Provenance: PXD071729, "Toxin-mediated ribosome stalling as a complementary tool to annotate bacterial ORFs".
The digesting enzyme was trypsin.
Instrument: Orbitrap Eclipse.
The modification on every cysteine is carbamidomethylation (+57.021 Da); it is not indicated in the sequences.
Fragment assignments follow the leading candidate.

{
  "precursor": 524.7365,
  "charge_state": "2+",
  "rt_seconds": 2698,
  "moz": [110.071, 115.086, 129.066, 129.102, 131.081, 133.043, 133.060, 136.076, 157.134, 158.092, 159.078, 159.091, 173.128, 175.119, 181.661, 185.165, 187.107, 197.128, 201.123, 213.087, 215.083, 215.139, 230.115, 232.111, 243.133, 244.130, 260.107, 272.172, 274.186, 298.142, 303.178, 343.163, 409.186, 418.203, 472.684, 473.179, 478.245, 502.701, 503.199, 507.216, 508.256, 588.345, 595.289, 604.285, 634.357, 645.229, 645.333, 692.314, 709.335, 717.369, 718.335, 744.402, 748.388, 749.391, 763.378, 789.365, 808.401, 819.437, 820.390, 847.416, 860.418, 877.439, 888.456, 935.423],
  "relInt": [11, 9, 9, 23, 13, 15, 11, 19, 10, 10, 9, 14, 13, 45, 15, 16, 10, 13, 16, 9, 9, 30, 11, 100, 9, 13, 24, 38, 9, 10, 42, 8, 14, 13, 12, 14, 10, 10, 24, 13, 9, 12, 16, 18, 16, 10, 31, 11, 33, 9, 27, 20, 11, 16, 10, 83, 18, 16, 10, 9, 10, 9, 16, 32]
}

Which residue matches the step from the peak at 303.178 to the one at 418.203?
Measured gap 115.025 versus residue mass 115.027: a match to aspartate (D).

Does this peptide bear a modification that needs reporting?
Modifications to report: none.

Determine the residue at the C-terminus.
Arginine, i.e. R.

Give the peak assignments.
232.111 a2; 789.365 y7; 175.119 y1; 303.178 y3; 260.107 b2; 604.285 y5; 133.043 a1; 473.179 int. NWDG; 159.091 immonium W; 418.203 y4; 158.092 y1-NH3

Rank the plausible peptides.
1. CVANWDGAR	99%

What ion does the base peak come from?
The signal at m/z 232.111 is annotated a2: the first 2 residues (CV), charge 1+, minus CO.

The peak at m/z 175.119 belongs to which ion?
m/z 175.119 is y1: the last residue (R), charge 1+.

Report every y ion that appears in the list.
y1, y3, y4, y5 and y7.